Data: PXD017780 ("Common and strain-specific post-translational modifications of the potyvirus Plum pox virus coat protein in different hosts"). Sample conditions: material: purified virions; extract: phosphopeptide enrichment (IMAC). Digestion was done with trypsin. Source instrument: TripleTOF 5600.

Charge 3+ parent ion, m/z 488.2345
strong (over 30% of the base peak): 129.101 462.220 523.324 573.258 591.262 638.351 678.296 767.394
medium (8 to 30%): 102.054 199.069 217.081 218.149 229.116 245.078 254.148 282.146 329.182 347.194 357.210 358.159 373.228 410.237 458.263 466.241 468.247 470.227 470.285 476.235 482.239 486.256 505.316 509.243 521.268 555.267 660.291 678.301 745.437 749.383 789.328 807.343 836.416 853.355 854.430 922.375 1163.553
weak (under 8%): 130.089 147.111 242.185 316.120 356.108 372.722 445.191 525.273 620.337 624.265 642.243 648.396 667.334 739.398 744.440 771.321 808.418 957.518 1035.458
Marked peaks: 102.054: a(1), 129.101: y(1)-H2O, 147.111: y(1), 217.081: int(ES), 218.149: y(2), 242.185: int(LK), 245.078: int(DE), 282.146: b(3)-H2O, 329.182: y(3)-H2O, 347.194: y(3), 410.237: b(4)-H2O, 445.191: y(4)-NH3, 462.220: y(4), 482.239: parent-H2O+++, 486.256: int(KLDE), 523.324: b(5)-H2O, 573.258: y(5)-H2O, 591.262: y(5), 638.351: b(6)-H2O, 660.291: y(6)-H2O, 667.334: y(12)++, 678.296: y(6), 767.394: b(7)-H2O, 789.328: y(7)-H2O, 807.343: y(7), 854.430: b(8)-H2O, 922.375: y(8), 1035.458: y(9), 1163.553: y(10)
Candidate peptides:
#1 EGLKLDESEDEAK: confident, 99%
Bond coverage: 11 of 12
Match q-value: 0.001
Observed mass: 1461.682 Da
Order not shown by the fragments: G2-L3